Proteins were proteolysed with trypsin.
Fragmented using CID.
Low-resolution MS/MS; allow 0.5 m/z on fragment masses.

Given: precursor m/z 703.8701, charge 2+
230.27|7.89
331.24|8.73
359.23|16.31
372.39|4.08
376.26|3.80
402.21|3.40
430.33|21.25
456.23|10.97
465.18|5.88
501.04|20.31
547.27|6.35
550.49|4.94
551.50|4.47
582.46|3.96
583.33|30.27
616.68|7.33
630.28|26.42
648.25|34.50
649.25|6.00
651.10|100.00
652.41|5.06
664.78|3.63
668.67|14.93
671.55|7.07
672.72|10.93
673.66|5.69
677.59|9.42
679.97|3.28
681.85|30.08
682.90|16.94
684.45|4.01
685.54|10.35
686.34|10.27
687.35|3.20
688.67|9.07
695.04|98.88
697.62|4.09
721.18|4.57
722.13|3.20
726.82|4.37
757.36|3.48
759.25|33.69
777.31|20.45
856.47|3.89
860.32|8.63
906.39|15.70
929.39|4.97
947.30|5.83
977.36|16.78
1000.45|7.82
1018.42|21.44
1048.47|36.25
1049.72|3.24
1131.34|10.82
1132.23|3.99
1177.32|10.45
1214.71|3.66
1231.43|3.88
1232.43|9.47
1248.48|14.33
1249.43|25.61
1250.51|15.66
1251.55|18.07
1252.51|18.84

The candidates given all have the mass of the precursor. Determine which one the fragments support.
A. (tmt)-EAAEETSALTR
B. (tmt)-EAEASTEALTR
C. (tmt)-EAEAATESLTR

The answer is (tmt)-EAAEETSALTR, option A.

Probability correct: 99%
Peak annotations:
  331.24 a1
  359.23 b1
  402.21 a2
  430.33 b2
  547.27 y5
  630.28 b4
  648.25 y6
  649.25 y6 M+1
  695.04 p-H2O^2
  759.25 b5
  777.31 y7
  860.32 b6
  906.39 y8
  929.39 b7-H2O
  947.30 b7
  977.36 y9
  1000.45 b8-H2O
  1018.42 b8
  1048.47 y10
  1232.43 b10